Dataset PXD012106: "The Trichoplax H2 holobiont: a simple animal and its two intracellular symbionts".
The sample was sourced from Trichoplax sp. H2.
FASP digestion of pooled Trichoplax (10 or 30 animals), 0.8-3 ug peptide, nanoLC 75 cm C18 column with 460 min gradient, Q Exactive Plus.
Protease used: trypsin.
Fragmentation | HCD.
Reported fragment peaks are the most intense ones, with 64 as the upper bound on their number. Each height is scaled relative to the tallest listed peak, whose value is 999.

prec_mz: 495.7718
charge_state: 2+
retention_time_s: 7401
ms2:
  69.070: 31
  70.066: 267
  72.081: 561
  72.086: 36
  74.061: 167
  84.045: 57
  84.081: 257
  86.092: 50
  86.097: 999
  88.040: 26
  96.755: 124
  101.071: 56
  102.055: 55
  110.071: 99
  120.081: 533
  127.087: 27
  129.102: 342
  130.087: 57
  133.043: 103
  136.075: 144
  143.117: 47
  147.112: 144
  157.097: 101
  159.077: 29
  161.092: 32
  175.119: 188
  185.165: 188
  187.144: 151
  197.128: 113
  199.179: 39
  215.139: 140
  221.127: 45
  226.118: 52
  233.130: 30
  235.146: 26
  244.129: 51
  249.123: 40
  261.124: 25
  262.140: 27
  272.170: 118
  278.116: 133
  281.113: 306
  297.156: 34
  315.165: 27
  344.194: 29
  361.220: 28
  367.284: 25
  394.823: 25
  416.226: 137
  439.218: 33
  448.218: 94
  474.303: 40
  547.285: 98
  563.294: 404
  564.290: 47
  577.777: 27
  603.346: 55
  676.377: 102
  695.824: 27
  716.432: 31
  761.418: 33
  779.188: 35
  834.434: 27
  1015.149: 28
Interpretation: VGSAIFGSRP (prob. 0.99)
PTMs: none | Formula: C44H71N13O13 | Mass error: -0.4 ppm | Share of listed intensity explained: 51% | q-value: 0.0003 | Protein: Pyridoxal phosphate homeostasis protein (TRIADDRAFT_61518, B3SB77) | Precursor neutral mass: 989.529 Da
Ions assigned: 272.170 [y2], 416.226 [y4], 563.294 [y5], 676.377 [y6], 834.434 [y8], 157.097 [b2], 244.129 [b3], 315.165 [b4], 226.118 [b3-H2O], 297.156 [b4-H2O], 129.102 [a2], 159.077 [internal-SA], 70.066 [Imm-P], 72.081 [Imm-V], 86.097 [Imm-L/I], 120.081 [Imm-F]